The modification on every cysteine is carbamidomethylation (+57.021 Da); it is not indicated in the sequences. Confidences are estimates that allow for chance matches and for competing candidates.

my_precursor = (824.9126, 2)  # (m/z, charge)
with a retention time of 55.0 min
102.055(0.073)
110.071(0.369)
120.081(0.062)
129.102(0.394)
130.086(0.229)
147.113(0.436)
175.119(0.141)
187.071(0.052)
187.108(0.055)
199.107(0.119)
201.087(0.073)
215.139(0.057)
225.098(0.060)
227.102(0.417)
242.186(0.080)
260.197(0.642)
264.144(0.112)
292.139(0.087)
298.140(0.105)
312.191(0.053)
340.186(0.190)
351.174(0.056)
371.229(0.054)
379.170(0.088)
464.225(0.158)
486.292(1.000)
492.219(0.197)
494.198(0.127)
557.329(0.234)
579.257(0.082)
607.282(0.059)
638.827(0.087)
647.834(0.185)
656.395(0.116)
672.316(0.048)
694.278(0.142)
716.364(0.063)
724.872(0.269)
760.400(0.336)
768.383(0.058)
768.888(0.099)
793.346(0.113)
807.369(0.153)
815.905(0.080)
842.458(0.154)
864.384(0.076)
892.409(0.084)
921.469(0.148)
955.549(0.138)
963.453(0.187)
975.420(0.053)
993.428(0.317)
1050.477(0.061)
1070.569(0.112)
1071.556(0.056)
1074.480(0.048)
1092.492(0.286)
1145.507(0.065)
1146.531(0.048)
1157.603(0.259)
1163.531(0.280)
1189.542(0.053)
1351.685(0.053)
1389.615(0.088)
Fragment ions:
m/z 147.11: y1
m/z 260.20: y2
m/z 486.29: y4
m/z 557.33: y5
m/z 656.40: y6
m/z 842.46: y8
m/z 955.55: y9
m/z 1070.57: y10
m/z 1157.60: y11
m/z 647.83: y12 2+
m/z 1351.69: y13
m/z 724.87: y14 2+
m/z 768.38: y15 2+
m/z 201.09: b2
m/z 298.14: b3
m/z 492.22: b5
m/z 579.26: b6
m/z 694.28: b7
m/z 807.37: b8
m/z 864.38: b9
m/z 993.43: b10
m/z 1092.49: b11
m/z 1163.53: b12
m/z 1389.62: b14
m/z 129.10: y1-H2O
m/z 130.09: y1-NH3
m/z 242.19: y2-H2O
m/z 371.23: y3-H2O
m/z 638.83: y12-H2O 2+
m/z 716.36: y14-NH3 2+
m/z 975.42: b10-H2O
m/z 1074.48: b11-H2O
m/z 464.23: a5
m/z 815.91: precursor-H2O 2+
m/z 187.07: int GE
m/z 199.11: int PE-CO
m/z 225.10: int HS
m/z 227.10: int PE
m/z 292.14: int PGH
m/z 340.19: int PEI
m/z 379.17: int SPGH
m/z 494.20: int PGHSD
m/z 607.28: int PGHSDL
m/z 102.06: imm E
m/z 110.07: imm H
m/z 768.89: y15 2+ isotope
ID: [Acetyl]-ASPGHSDLGEVAPEIK
Confidence in the match: secure
Alternative assignments: none in contention
Chemical formula: C71H113N19O26
Monoisotopic mass: 1647.8104 Da
Precursor error: +0.1 ppm
Explained intensity: 83%
Source protein: Isoform 2 of Up-regulator of cell proliferation (URGCP, Q8TCY9-2)
Protein positions: 2-17
Organism: Homo sapiens
Order taken from the database: P13-E14

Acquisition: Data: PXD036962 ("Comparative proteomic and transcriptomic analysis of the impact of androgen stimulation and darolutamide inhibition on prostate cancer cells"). The sample was sourced from Homo sapiens. The sample: strain: VCaP; material: prostate cancer cell line. Protein cleavage by trypsin. Tandem mass spectra were obtained on Q Exactive Plus by means of HCD fragmentation.